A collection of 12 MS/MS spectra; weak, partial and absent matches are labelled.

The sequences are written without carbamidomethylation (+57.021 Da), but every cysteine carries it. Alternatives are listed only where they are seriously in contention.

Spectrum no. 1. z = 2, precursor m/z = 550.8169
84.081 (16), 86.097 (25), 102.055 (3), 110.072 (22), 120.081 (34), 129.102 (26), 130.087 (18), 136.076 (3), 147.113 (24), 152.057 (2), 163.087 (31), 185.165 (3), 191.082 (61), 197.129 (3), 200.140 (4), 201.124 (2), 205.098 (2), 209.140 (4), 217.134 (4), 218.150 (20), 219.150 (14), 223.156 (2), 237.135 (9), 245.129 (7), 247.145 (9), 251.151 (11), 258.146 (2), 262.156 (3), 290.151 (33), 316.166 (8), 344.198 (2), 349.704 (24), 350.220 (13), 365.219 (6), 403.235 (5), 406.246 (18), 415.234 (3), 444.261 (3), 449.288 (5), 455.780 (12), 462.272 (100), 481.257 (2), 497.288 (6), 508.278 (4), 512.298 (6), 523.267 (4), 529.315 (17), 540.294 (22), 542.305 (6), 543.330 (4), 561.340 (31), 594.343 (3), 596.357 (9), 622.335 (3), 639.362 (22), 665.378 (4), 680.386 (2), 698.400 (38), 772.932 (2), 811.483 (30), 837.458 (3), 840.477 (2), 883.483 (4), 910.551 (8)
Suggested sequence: [+42.0106]-FVLHVPFAK picked at isotope +1 - 0.90
Intensity explained: 65%
Peak identities: 147.113 y1; 218.150 y2; 365.219 y3; 462.272 y4; 561.340 y5; 698.400 y6; 349.704 y6 2+; 811.483 y7; 406.246 y7 2+; 910.551 y8; 455.780 y8 2+; 129.102 y1-H2O; 130.087 y1-NH3; 200.140 y2-H2O; 201.124 y2-NH3; 444.261 y4-H2O; 197.129 VP internal; 209.140 HV-CO internal; 217.134 PF-CO internal; 223.156 LH-CO internal; 237.135 HV internal; 245.129 PF internal; 251.151 LH internal; 316.166 PFA internal; 344.198 VPF internal; 350.220 VLH internal; 415.234 VPFA internal; 449.288 VLHV internal; 481.257 HVPF internal; 84.081 Imm-K-NH3; 86.097 Imm-L/I; 110.072 Imm-H; 120.081 Imm-F

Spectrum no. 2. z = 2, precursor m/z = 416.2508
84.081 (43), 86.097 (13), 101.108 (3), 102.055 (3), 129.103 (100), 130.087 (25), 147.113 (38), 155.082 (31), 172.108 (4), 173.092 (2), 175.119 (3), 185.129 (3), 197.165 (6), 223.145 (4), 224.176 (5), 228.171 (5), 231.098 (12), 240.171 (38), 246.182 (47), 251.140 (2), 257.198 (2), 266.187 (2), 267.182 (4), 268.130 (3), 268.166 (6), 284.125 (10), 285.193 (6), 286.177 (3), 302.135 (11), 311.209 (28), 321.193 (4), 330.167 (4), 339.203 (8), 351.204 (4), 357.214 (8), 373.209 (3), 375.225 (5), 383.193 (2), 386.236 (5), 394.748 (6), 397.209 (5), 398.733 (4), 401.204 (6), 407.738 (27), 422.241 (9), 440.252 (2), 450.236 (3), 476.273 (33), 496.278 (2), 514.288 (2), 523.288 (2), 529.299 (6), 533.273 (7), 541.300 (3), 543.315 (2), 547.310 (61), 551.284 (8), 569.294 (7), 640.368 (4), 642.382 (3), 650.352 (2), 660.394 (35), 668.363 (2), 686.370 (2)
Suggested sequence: no peptide assigned

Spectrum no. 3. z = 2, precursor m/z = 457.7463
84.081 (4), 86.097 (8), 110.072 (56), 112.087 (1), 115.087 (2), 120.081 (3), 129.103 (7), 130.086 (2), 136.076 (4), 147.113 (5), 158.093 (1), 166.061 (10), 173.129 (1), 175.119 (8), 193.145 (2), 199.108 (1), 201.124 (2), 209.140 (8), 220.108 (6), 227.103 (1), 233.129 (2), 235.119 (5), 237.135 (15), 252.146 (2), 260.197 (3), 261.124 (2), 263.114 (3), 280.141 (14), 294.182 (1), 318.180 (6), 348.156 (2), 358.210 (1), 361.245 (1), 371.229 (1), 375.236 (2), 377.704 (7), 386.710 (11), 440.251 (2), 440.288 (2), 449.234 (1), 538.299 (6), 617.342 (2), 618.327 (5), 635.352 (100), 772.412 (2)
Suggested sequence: [+42.0106]-VHPYSLR picked at isotope +1 - 0.90
Intensity explained: 71%
Peak identities: 175.119 y1; 375.236 y3; 538.299 y4; 635.352 y5; 318.180 y5 2+; 772.412 y6; 386.710 y6 2+; 158.093 y1-NH3; 358.210 y3-NH3; 617.342 y5-H2O; 618.327 y5-NH3; 377.704 y6-H2O 2+; 173.129 SL-CO internal; 201.124 SL internal; 233.129 PY-CO internal; 235.119 HP internal; 261.124 PY internal; 348.156 PYS internal; 86.097 Imm-L/I; 110.072 Imm-H; 112.087 Imm-R-NH3; 136.076 Imm-Y

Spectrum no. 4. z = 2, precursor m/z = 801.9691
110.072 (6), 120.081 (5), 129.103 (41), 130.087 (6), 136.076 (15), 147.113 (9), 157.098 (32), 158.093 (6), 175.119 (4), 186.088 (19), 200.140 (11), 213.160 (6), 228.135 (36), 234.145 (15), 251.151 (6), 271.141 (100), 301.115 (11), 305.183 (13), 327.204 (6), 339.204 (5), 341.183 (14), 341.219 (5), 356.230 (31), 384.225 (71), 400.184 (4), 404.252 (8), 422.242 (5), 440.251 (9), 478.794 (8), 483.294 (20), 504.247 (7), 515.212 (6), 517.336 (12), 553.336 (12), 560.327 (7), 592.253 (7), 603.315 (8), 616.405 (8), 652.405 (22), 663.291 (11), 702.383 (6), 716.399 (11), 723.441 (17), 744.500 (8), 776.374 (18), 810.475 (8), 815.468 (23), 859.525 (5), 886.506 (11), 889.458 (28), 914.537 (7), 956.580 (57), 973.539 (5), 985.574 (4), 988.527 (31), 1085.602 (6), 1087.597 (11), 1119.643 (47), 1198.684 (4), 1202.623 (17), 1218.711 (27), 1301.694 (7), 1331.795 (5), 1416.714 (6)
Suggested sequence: no peptide assigned

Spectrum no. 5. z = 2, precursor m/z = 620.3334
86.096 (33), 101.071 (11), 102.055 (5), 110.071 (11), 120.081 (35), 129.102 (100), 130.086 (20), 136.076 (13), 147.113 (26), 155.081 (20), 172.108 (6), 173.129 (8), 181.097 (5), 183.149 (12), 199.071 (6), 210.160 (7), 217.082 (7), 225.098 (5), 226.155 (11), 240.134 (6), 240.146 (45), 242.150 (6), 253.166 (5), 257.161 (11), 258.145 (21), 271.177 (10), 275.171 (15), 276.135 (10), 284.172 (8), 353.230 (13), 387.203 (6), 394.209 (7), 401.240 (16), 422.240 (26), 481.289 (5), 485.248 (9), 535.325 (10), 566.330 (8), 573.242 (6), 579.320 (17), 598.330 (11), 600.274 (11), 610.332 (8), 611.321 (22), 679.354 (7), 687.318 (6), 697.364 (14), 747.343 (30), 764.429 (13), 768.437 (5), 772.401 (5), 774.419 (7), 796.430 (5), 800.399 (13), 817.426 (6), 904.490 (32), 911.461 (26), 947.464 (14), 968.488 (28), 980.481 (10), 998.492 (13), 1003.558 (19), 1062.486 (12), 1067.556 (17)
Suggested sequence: unknown

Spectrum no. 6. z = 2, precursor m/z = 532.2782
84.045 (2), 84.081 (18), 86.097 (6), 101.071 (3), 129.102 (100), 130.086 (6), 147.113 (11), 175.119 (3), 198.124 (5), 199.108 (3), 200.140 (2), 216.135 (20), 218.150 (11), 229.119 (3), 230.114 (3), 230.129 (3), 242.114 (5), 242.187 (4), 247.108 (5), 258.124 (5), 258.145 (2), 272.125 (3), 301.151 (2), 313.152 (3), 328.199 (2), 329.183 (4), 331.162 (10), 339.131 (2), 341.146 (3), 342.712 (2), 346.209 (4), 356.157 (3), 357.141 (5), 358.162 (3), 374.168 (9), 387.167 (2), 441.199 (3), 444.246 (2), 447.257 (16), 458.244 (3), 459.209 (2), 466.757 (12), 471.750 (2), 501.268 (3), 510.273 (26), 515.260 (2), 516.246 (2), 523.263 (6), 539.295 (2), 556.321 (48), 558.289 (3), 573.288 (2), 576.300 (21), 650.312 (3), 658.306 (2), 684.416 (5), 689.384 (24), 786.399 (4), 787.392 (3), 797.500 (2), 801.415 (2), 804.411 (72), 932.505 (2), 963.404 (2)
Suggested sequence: [+42.0106]-SKDIETQAK picked at isotope +2 - 0.90
Intensity explained: 61%
Peak identities: 147.113 y1; 218.150 y2; 346.209 y3; 447.257 y4; 576.300 y5; 689.384 y6; 804.411 y7; 932.505 y8; 466.757 y8 2+; 258.145 b2; 129.102 y1-H2O; 130.086 y1-NH3; 200.140 y2-H2O; 328.199 y3-H2O; 329.183 y3-NH3; 558.289 y5-H2O; 786.399 y7-H2O; 458.244 y8-NH3 2+; 301.151 TQA internal; 358.162 DIE internal; 459.209 DIET internal; 84.045 Imm-E-H2O; 84.081 Imm-K-NH3; 86.097 Imm-L/I; 101.071 Imm-Q; 787.392 y7-H2O M+1

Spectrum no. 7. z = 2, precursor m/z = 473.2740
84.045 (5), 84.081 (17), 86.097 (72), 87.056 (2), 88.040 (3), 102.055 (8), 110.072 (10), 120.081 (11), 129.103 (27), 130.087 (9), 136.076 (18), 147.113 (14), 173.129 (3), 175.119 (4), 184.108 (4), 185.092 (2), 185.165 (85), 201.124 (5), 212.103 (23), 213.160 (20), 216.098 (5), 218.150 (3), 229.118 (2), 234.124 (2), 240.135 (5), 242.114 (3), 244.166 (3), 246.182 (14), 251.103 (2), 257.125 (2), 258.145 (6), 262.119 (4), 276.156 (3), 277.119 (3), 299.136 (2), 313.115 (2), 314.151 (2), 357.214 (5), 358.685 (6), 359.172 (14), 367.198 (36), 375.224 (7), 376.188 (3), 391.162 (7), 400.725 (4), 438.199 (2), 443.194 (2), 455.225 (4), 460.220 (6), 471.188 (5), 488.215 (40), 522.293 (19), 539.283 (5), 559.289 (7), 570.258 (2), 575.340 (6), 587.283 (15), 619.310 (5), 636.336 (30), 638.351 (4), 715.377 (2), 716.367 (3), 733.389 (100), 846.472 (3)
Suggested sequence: no confident match

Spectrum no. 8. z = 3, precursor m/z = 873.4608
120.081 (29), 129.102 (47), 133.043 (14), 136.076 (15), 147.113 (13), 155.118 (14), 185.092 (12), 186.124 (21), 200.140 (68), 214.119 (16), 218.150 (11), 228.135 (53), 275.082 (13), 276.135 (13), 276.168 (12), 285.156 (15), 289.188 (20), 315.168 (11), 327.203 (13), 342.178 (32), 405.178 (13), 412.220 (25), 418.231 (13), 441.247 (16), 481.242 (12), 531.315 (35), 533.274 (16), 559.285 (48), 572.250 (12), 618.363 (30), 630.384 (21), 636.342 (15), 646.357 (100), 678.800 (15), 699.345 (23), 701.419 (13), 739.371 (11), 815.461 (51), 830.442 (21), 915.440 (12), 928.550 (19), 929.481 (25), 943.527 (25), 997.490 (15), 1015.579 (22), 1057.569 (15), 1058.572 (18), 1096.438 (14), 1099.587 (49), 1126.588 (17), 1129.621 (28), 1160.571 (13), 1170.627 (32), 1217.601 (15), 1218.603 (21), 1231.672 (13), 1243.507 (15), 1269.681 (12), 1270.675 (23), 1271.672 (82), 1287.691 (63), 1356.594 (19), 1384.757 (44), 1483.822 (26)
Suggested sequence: KEGFAIPSINCIGTNSINAVLEAAK picked at isotope +1 - 0.99
Intensity explained: 61%
Peak identities: 147.113 y1; 218.150 y2; 289.188 y3; 418.231 y4; 531.315 y5; 630.384 y6; 701.419 y7; 815.461 y8; 928.550 y9; 1015.579 y10; 1129.621 y11; 1287.691 y13; 315.168 b3; 533.274 b5; 646.357 b6; 830.442 b8; 943.527 b9; 1057.569 b10; 1217.601 b11; 129.102 y1-H2O; 200.140 y2-H2O; 1269.681 y13-H2O; 1270.675 y13-NH3; 929.481 y18-NH3 2+; 618.363 a6; 276.135 GFA internal; 285.156 NAV internal; 405.178 EGFA internal; 412.220 PSIN internal; 572.250 PSINC internal; 120.081 Imm-F; 133.043 Imm-C(cam); 1058.572 b10 M+1; 1218.603 b11 M+1; 1271.672 y13-NH3 M+1

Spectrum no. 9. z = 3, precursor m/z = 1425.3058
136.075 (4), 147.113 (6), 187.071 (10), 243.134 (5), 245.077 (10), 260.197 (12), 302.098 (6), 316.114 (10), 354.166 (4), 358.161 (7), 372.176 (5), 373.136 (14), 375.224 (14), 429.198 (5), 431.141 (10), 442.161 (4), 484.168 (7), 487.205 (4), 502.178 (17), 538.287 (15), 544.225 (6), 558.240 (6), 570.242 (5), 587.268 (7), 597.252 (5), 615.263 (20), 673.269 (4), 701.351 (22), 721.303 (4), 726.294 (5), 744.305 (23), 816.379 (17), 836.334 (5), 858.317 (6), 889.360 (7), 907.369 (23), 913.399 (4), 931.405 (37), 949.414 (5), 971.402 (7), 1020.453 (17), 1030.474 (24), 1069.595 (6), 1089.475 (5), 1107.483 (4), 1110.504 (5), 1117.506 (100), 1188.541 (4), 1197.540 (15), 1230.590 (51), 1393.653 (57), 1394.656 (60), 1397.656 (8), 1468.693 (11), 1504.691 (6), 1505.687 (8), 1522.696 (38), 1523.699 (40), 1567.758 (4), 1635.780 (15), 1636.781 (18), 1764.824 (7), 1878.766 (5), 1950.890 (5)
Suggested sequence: no confident match

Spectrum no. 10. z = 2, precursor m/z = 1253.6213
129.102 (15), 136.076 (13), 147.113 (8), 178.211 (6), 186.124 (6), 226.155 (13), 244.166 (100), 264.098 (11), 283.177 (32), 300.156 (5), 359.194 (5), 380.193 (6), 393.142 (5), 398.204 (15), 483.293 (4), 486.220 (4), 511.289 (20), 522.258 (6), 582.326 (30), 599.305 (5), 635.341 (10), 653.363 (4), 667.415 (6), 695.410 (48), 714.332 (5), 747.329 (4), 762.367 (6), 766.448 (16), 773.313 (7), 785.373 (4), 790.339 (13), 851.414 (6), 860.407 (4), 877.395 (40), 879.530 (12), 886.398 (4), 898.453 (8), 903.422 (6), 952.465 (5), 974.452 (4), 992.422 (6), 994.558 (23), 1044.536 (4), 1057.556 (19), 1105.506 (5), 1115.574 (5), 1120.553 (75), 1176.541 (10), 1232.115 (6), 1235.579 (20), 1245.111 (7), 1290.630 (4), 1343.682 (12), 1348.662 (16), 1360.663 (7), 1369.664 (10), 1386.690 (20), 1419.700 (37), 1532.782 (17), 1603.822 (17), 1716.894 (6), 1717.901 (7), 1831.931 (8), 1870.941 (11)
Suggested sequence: [+42.0106]-GYEPGKDIAIALDPATSELYDPK picked at isotope +1 - 0.98
Intensity explained: 60%
Peak identities: 147.113 y1; 244.166 y2; 359.194 y3; 522.258 y4; 635.341 y5; 851.414 y7; 952.465 y8; 1120.553 y10; 1235.579 y11; 1348.662 y12; 1419.700 y13; 1532.782 y14; 1603.822 y15; 1716.894 y16; 1831.931 y17; 1057.556 y20 2+; 129.102 y1-H2O; 226.155 y2-H2O; 186.124 GK internal; 283.177 PGK internal; 300.156 DIA internal; 398.204 PGKD internal; 486.220 PATSE internal; 511.289 PGKDI internal; 582.326 PGKDIA internal; 599.305 PATSEL internal; 136.076 Imm-Y; 1717.901 y16 M+1

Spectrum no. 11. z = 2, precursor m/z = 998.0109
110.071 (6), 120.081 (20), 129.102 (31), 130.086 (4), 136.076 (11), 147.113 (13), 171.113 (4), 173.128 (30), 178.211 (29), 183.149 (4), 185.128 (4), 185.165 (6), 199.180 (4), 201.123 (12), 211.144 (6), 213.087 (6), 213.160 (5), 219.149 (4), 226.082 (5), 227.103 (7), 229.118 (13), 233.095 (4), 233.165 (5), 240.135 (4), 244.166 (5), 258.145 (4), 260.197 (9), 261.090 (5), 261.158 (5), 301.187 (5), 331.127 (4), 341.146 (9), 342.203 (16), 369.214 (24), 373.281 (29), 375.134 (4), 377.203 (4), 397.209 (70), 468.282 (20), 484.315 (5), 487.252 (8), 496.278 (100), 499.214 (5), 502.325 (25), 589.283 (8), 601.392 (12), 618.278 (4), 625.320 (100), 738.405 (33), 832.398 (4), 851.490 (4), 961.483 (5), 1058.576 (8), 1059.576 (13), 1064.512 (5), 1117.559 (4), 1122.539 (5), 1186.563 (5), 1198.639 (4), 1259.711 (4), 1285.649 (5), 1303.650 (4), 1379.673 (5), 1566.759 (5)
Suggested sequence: no confident match

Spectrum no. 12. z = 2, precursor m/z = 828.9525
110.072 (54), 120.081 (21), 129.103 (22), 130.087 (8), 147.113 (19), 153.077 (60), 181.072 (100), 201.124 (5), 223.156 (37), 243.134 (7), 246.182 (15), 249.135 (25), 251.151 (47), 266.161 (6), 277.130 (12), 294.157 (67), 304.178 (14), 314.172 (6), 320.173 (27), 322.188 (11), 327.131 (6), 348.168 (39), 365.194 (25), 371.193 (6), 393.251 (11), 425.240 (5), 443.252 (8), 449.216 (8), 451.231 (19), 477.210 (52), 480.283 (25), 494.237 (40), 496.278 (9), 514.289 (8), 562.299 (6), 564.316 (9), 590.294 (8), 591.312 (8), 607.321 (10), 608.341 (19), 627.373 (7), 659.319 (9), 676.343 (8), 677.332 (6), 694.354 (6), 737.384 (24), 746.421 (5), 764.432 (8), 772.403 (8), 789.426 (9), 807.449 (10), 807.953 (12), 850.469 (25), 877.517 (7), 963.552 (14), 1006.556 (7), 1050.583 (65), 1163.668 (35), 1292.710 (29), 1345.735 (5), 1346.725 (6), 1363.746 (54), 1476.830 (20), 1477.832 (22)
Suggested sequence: [+42.0106]-HLAEISLLEQSFVK picked at isotope +1 - 0.99
Intensity explained: 40%
Peak identities: 147.113 y1; 246.182 y2; 393.251 y3; 480.283 y4; 608.341 y5; 737.384 y6; 850.469 y7; 963.552 y8; 1050.583 y9; 1163.668 y10; 1292.710 y11; 1363.746 y12; 1476.830 y13; 129.103 y1-H2O; 130.087 y1-NH3; 591.312 y5-NH3; 1345.735 y12-H2O; 1346.725 y12-NH3; 314.172 LAE internal; 371.193 LEQ internal; 443.252 EISL internal; 110.072 Imm-H; 120.081 Imm-F; 1477.832 y13 M+1

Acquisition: The sample comes from Borreliella burgdorferi.